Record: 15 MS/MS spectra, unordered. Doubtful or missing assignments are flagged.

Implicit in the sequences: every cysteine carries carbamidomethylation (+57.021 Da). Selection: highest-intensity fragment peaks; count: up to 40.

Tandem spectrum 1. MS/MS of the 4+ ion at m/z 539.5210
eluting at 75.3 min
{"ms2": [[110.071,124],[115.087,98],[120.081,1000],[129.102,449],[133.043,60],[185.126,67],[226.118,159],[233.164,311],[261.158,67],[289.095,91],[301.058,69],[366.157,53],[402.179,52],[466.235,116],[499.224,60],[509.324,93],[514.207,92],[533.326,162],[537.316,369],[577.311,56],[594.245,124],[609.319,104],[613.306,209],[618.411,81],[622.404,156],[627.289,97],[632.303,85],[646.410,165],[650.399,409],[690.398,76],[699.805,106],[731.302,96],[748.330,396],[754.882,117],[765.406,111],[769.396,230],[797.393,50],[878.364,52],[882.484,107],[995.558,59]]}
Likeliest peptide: FLTGIKPPEFFFHCMAGR
P(correct): 0.90
Modified residues: only the fixed ones
Formula: C102H147N25O23S2
Matched intensity: 40%
Protein: DNA-directed RNA polymerase I subunit RPA1 (POLR1A, O95602)
Position in protein: 955-972
Residues whose order the peaks leave open: F1-L2, T3-K6, P8-F11, C14-R18
Annotation: F immonium (120.08), y12(2+) (748.33), a2 (233.16), H immonium (110.07), y5 (594.25), y11(2+) (699.81), y6 (731.30), y16(3+) (632.30), b2 (261.16), y12(3+) (499.22), C(cam) immonium (133.04), y6(2+) (366.16), y7 (878.36)

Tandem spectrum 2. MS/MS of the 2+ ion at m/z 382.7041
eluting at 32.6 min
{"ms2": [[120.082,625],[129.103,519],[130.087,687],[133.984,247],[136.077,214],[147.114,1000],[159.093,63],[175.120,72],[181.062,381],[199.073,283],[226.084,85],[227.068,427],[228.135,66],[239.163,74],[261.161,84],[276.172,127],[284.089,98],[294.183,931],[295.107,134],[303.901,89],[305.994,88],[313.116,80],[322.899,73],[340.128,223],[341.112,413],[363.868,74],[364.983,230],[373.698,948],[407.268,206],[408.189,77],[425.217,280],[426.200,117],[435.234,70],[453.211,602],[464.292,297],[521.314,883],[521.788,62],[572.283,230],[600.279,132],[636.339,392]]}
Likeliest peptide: QDGGLFK
P(correct): 0.99
Modified residues: none
Formula: C34H53N9O11
Matched intensity: 75%
Protein: Transcription factor 7-like 2 (TCF7L2, Q9NQB0)
Position in protein: 90-96
Residues whose order the peaks leave open: none
Annotation: y1 (147.11), parent-H2O(2+) (373.70), y2 (294.18), y5 (521.31), y1-NH3 (130.09), F immonium (120.08), b5-H2O (453.21), y1-H2O (129.10), b2-NH3 (227.07), b4-NH3 (341.11), y6 (636.34), y4 (464.29), b4-H2O (340.13), y3 (407.27), b6-H2O (600.28), y2-H2O (276.17), b3-NH3 (284.09), b2-H2O (226.08), y5(2+) (261.16), int(GGL) (228.14)

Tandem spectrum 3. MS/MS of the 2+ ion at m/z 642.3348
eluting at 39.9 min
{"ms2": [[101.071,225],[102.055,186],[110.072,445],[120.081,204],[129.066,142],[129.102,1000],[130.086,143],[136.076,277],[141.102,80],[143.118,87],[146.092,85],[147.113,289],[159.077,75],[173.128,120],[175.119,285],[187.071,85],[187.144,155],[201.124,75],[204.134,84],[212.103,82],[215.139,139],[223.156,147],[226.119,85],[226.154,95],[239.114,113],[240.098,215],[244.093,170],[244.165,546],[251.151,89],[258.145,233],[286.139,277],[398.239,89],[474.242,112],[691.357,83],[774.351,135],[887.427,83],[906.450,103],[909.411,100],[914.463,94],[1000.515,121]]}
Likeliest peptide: QQIEDQQGLPK
P(correct): 0.90
Modified residues: none
Formula: C54H90N16O20
Matched intensity: 42%
Protein: 2'-5'-oligoadenylate synthase-like protein (OASL, Q15646)
Position in protein: 461-471
Residues whose order the peaks leave open: Q1-I3, E4-L9
Annotation: y1-H2O (129.10), y2 (244.17), y1 (147.11), a1 (101.07), b2-NH3 (240.10), E immonium (102.06), y1-NH3 (130.09), b2-H2O (239.11), b8-H2O (909.41), y2-H2O (226.15), y8 (914.46)

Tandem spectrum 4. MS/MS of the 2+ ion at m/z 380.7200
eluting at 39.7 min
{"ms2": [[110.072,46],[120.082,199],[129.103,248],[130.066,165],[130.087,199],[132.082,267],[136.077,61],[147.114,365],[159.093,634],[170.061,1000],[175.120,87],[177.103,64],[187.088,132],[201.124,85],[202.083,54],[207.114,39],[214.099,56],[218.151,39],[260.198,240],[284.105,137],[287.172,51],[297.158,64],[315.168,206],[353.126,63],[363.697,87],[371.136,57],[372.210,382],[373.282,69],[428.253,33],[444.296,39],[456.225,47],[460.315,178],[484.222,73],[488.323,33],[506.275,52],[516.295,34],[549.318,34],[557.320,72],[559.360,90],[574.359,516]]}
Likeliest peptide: WNSLLK
P(correct): 0.65
Other contenders: WNSLIK 0.25
Annotation for the leading candidate: W immonium (159.09), y5 (574.36), parent-NH3(2+) (372.21), y1 (147.11), y1-H2O (129.10), y2 (260.20), int(NSL) (315.17), y1-NH3 (130.09), y4 (460.32), b2-NH3 (284.11), int(SL) (201.12), b4-NH3 (484.22), y3 (373.28), int(NSL-H2O) (297.16), b3-NH3 (371.14), int(NS) (202.08), int(NSLL) (428.25)

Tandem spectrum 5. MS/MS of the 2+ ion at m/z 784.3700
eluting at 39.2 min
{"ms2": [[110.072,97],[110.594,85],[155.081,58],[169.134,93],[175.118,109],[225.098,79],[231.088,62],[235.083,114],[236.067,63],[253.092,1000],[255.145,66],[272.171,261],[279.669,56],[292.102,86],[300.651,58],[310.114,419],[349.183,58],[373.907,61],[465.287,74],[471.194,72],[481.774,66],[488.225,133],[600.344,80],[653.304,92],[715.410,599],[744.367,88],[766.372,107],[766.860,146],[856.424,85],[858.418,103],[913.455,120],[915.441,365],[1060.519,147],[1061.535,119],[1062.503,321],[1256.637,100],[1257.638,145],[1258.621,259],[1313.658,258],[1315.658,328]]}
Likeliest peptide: DHGPVFGPCSQ[+0.9840]LPR
P(correct): 0.99
Modified residues: deamidation on Q11
Formula: C68H102N20O21S
Matched intensity: 59%
Protein: Retinaldehyde-binding protein 1 (RLBP1, P12271)
Position in protein: 29-42
Residues whose order the peaks leave open: D1-H2, P4-V5, P8-L12
Annotation: b2 (253.09), b3 (310.11), y8 (915.44), y12 (1315.66), y9 (1062.50), y2 (272.17), y11 (1258.62), b5-H2O (488.23), b2-H2O (235.08), y1 (175.12), y7 (858.42), H immonium (110.07), b6 (653.30), b3-H2O (292.10), a2 (225.10), y2-NH3 (255.15), int(GP) (155.08)

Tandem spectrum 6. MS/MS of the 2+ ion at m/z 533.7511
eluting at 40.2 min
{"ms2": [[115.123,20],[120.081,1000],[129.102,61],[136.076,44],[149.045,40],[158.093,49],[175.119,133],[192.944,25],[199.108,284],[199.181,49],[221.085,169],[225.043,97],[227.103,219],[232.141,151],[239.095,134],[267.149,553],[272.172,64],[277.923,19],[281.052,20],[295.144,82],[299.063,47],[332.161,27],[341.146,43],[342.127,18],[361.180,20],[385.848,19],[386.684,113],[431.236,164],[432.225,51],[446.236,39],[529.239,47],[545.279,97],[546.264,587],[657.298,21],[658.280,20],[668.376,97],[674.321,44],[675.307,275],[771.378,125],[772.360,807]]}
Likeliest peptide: FFPENAQ[+0.9840]GR
P(correct): 0.90
Other contenders: FFPEN[+0.9840]AQGR 0.10
Modified residues: deamidation on Q7
Formula: C48H67N13O15
Matched intensity: 76%
Protein: Cytochrome P450 4V2 (CYP4V2, Q6ZWL3)
Position in protein: 444-452
Residues whose order the peaks leave open: none
Annotation for the leading candidate: F immonium (120.08), y7 (772.36), y5 (546.26), a2 (267.15), int(PE-CO) (199.11), y6 (675.31), int(PE) (227.10), y2 (232.14), y1 (175.12), y7(2+) (386.68), b2 (295.14), y4 (432.23), y1-NH3 (158.09), y5-NH3 (529.24), int(PEN) (341.15), y6-H2O (657.30), y3 (361.18), y6-NH3 (658.28)

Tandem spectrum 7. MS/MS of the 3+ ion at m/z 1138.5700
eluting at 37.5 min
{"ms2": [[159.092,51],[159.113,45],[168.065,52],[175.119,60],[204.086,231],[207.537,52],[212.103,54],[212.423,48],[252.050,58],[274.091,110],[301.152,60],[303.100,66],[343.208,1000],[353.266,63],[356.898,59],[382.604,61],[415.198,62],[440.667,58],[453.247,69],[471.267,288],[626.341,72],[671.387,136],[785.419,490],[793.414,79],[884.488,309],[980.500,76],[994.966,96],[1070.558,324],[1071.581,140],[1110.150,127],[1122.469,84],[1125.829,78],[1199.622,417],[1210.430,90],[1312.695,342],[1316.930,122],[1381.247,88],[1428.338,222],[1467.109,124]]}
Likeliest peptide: SVNPNLQNLEETIEYNEILEWVNSLQPAR as its M+1 isotope
P(correct): 0.40
Other contenders: SVNPNLQNLEETIEYN[+0.9840]EILEWVNSLQPAR 0.25; SVNPNLQN[+0.9840]LEETIEYNEILEWVNSLQPAR 0.10; SVNPN[+0.9840]LQNLEETIEYNEILEWVNSLQPAR 0.10
Annotation for the leading candidate: y3 (343.21), y7 (785.42), y10 (1199.62), y11 (1312.70), y9 (1070.56), y8 (884.49), y4 (471.27), y6 (671.39), b9 (980.50), int(PNLQ) (453.25), int(EWV) (415.20), y1 (175.12), b3 (301.15), int(NP) (212.10), W immonium (159.09), a2 (159.11)

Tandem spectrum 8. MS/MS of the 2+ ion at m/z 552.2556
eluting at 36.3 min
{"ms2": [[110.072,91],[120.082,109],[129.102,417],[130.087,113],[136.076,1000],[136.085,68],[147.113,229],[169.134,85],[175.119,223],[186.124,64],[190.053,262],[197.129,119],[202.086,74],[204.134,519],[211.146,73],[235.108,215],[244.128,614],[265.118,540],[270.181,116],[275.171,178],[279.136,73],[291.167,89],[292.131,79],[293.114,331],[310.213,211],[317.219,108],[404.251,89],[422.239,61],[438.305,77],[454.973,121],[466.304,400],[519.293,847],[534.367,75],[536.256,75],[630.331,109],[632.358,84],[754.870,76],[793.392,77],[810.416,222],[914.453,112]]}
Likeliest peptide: YEYQ[+0.9840]PFAGK
P(correct): 0.70
Other contenders: YEYQPFAGK as its M+1 isotope 0.30
Protein: WD repeat-containing protein 1 (WDR1, O75083)
Position in protein: 96-104
Annotation for the leading candidate: Y immonium (136.08), y5 (519.29), a2 (265.12), y2 (204.13), y1-H2O (129.10), b2 (293.11), y1 (147.11), y3 (275.17), y1-NH3 (130.09), F immonium (120.08), y2-H2O (186.12), y4 (422.24)

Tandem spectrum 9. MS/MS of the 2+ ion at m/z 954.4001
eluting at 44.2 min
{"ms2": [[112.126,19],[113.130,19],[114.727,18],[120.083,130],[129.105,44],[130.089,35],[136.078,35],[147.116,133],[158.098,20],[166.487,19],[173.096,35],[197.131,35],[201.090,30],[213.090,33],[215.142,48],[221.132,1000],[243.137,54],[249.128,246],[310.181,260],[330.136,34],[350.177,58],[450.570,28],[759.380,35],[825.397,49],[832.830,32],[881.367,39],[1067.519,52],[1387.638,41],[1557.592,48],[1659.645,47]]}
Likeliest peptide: TFTCDSELEAEEWYK
P(correct): 0.90
Modified residues: only the fixed ones
Formula: C84H118N18O31S
Matched intensity: 84%
Protein: Docking protein 4 (DOK4, Q8TEW6)
Position in protein: 91-105
Residues whose order the peaks leave open: T1-F2, C4-E7, L8-E9, A10-W13
Annotation: a2 (221.13), y2 (310.18), b2 (249.13), y1 (147.12), F immonium (120.08), b3 (350.18), int(EL) (243.14), y8 (1067.52), y6 (825.40), int(EL-CO) (215.14), y1-H2O (129.11), Y immonium (136.08), y1-NH3 (130.09), int(EA-CO) (173.10), int(EAE) (330.14), int(EA) (201.09)

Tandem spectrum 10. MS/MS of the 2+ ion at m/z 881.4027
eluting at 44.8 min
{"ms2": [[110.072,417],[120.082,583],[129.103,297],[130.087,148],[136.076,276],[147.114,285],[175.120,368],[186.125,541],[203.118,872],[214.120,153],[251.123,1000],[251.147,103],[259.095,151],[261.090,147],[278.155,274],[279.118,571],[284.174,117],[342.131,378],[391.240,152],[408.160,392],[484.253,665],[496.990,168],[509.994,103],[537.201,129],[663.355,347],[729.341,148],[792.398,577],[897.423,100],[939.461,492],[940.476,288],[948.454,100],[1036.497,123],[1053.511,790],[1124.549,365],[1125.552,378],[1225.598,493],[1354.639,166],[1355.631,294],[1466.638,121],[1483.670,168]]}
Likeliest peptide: FMEETANFESNAIMK
P(correct): 0.99
Modified residues: none
Formula: C76H116N18O26S2
Matched intensity: 61%
Protein: Serine/threonine-protein kinase ATR (ATR, Q13535)
Position in protein: 2009-2023
Residues whose order the peaks leave open: F1-M2, S10-A12
Annotation: a2 (251.12), y9 (1053.51), F immonium (120.08), y7 (792.40), b2 (279.12), y11 (1225.60), y8 (939.46), b3 (408.16), y10+i (1125.55), y10 (1124.55), y6 (663.36), y1-H2O (129.10), y1 (147.11), y2 (278.16), y13 (1483.67), y12 (1354.64), y3 (391.24), int(EE) (259.10), y1-NH3 (130.09), int(ME) (261.09), b4 (537.20), b13-H2O (1466.64)

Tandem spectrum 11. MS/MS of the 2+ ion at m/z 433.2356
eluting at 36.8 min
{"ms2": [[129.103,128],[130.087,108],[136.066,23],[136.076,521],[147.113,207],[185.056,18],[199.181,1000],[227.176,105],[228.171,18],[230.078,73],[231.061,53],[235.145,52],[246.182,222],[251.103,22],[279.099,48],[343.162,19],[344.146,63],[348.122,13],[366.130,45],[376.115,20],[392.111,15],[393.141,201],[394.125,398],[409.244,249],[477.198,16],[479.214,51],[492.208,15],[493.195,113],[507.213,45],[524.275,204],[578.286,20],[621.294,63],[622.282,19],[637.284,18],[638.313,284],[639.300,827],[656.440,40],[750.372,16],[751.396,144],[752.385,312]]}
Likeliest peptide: LIN[+0.9840]DYVK
P(correct): 0.99
Modified residues: deamidation on N3
Formula: C40H64N8O13
Matched intensity: 81%
Protein: Alpha-1-antichymotrypsin (SERPINA3, P01011)
Position in protein: 179-185
Residues whose order the peaks leave open: none
Annotation: a2 (199.18), y5 (639.30), Y immonium (136.08), int(N[+0.9840]DY) (394.13), y6 (752.39), y3 (409.24), y2 (246.18), y1 (147.11), y4 (524.28), y1-H2O (129.10), int(N[+0.9840]DYV) (493.20), y1-NH3 (130.09), b2 (227.18), int(IN[+0.9840]D) (344.15), y5-H2O (621.29), int(N[+0.9840]D) (231.06), int(DY) (279.10), int(IN[+0.9840]DY) (507.21), int(DY-CO) (251.10), y2-H2O (228.17)

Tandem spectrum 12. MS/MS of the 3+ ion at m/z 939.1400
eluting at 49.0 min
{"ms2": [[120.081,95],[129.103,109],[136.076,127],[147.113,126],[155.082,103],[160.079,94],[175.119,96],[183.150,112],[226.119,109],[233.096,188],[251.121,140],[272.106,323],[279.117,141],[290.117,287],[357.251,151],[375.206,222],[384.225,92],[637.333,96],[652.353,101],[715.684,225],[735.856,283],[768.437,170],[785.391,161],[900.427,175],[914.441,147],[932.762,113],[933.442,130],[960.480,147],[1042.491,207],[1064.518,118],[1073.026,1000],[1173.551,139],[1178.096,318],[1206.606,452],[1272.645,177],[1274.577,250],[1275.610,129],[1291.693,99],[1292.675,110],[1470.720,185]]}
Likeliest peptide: MTGLGPLPQALYNGEPFKHEEMNIK as its M+1 isotope
P(correct): 0.90
Modified residues: none
Formula: C126H196N32O37S2
Matched intensity: 53%
Protein: UDP-glucose:glycoprotein glucosyltransferase 2 (UGGT2, Q9NYU1)
Position in protein: 612-636
Residues whose order the peaks leave open: M1-T2, P6-L7, P8-Q9, A10-E15, P16-K18, H19-I24
Annotation: y18(2+) (1073.03), y21(2+) (1206.61), b3-H2O (272.11), y20(2+) (1178.10), b3 (290.12), b2 (233.10), y10 (1272.65), y7 (900.43), y16(2+) (960.48), Y immonium (136.08), y1 (147.11), y18-NH3(2+) (1064.52), y1-H2O (129.10), int(PQ) (226.12), int(GP) (155.08), b7-H2O (652.35), F immonium (120.08)

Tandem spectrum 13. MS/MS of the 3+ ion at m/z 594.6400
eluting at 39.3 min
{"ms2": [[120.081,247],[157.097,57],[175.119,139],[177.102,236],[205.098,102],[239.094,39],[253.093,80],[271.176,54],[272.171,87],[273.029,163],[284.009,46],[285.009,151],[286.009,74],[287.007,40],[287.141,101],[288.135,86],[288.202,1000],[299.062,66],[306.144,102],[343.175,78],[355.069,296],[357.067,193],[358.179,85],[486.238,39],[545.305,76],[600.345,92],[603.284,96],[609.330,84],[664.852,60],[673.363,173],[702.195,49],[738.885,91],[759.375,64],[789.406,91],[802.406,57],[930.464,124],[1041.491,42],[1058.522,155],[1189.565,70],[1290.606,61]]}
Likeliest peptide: GFTMQQAASLRTSDLR
P(correct): 0.90
Modified residues: none
Formula: C74H124N24O25S
Matched intensity: 51%
Protein: Retinaldehyde-binding protein 1 (RLBP1, P12271)
Position in protein: 206-221
Residues whose order the peaks leave open: G1-F2, A7-D14
Annotation: y2 (288.20), F immonium (120.08), a2 (177.10), y12(2+) (673.36), y1 (175.12), b3 (306.14), b2 (205.10), y14(2+) (789.41), y13(2+) (738.89), b3-H2O (288.14), y11(2+) (609.33), y10(2+) (545.31), y12-NH3(2+) (664.85), y2-NH3 (271.18)

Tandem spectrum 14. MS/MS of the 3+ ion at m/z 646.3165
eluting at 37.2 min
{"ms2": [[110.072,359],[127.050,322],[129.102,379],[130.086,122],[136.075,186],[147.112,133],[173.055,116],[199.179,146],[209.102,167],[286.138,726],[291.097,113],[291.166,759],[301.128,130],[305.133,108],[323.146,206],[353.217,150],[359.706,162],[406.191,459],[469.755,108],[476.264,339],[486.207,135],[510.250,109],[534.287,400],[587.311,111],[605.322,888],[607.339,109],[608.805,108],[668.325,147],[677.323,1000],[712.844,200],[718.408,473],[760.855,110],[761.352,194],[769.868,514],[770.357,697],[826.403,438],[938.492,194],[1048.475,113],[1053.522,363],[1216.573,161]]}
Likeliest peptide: GDLLNAHYDGYLAKDGSK
P(correct): 0.99
Modified residues: none
Formula: C85H129N23O29
Matched intensity: 80%
Protein: Peptidyl-prolyl cis-trans isomerase FKBP7 (FKBP7, Q9Y680)
Position in protein: 53-70
Residues whose order the peaks leave open: G1-D2, G10-Y11, G16-S17
Annotation: y12(2+) (677.32), y6 (605.32), y3 (291.17), b3 (286.14), y14(2+) (769.87), y7 (718.41), y4 (406.19), y15(2+) (826.40), y5 (534.29), y1-H2O (129.10), y10 (1053.52), H immonium (110.07), int(NAH) (323.15), y13(2+) (712.84), y14-NH3(2+) (761.35), y9 (938.49), Y immonium (136.08), int(AH) (209.10), y7(2+) (359.71), y11 (1216.57), y12-H2O(2+) (668.33), int(NAHY) (486.21), y1 (147.11), int(HY) (301.13), y1-NH3 (130.09), b2 (173.06), y6-H2O (587.31), y14-H2O(2+) (760.86), y9(2+) (469.76)

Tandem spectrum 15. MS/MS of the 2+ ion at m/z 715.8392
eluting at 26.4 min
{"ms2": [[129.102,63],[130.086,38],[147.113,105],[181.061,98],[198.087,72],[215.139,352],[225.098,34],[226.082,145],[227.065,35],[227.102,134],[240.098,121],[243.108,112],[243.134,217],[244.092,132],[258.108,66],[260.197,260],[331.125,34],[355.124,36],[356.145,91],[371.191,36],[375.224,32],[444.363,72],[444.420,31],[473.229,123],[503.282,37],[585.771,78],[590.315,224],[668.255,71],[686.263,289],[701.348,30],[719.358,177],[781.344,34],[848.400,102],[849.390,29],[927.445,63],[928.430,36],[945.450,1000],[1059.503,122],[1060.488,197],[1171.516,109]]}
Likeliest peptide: LEQN[+0.9840]PEESQDIK
P(correct): 0.85
Modified residues: deamidation on N4
Formula: C59H95N15O26
Matched intensity: 82%
Protein: POU domain, class 5, transcription factor 1 (POU5F1, Q01860)
Position in protein: 129-140
Residues whose order the peaks leave open: L1-E2
Annotation: y8 (945.45), a2 (215.14), int(PEESQD) (686.26), y2 (260.20), y5 (590.32), b2 (243.13), y9 (1060.49), y6 (719.36), int(PE) (227.10), int(QN[+0.9840]) (244.09), y8(2+) (473.23), int(EQ-H2O) (240.10), y10-NH3 (1171.52), y1 (147.11), y7 (848.40), int(PEE) (356.15), y10-H2O(2+) (585.77), int(EQ) (258.11), y1-H2O (129.10), y8-H2O (927.45), y1-NH3 (130.09), y4 (503.28), y8-NH3 (928.43), b3 (371.19), int(SQD) (331.13), y3 (375.22), y6-H2O (701.35)

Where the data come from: Sample species: Homo sapiens. Digest: trypsin. Fragmentation technique: HCD.